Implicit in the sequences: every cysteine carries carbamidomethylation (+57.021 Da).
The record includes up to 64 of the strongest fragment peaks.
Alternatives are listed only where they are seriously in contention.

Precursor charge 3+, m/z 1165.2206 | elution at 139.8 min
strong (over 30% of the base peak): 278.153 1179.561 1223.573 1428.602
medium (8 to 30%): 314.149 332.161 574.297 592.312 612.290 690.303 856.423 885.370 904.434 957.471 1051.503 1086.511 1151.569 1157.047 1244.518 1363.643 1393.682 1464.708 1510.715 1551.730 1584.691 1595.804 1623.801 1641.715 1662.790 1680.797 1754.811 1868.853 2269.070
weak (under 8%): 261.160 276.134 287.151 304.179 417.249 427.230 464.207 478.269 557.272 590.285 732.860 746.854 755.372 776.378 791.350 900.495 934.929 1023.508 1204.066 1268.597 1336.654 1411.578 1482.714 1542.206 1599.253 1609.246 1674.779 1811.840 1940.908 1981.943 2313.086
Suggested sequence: FRCPETVFQPSFIGM(+15.99)ESAGIHETTYNSIMK (0.55); else FRCPETVFQP(+15.99)SFIGMESAGIHETTYNSIMK (0.25); else FRCP(+15.99)ETVFQPSFIGMESAGIHETTYNSIMK (0.05)
Same sequence; the site is what is uncertain.
Source protein: Actin, alpha, cardiac muscle 2 (actc1, A0A671V0F4) | Protein positions: 257-286 | Protein's organism: Sparus aurata | Precursor neutral mass: 3492.640 Da
Ions assigned, taking the likeliest candidate: 278.153 is y(2) | 287.151 is b(2)-NH3 | 304.179 is b(2) | 314.149 is int PSF-H2O | 332.161 is int PSF | 464.207 is b(3) | 478.269 is y(4) | 574.297 is y(5)-H2O | 592.312 is y(5) | 612.290 is y(10) 2+ | 690.303 is b(5) | 732.860 is y(13) 2+ | 755.372 is y(6) | 776.378 is y(14) 2+ | 791.350 is b(6) | 856.423 is y(7) | 957.471 is y(8) | 1086.511 is y(9) | 1223.573 is y(10) | 1336.654 is y(11) | 1393.682 is y(12) | 1464.708 is y(13) | 1662.790 is y(15)-H2O | 1680.797 is y(15)

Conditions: In terms of species, the sample is from Sparus aurata. Sample conditions: material: skin mucus; treatment: hypoxia. Enzymatic digestion was performed using trypsin. The measurements were made on Q Exactive.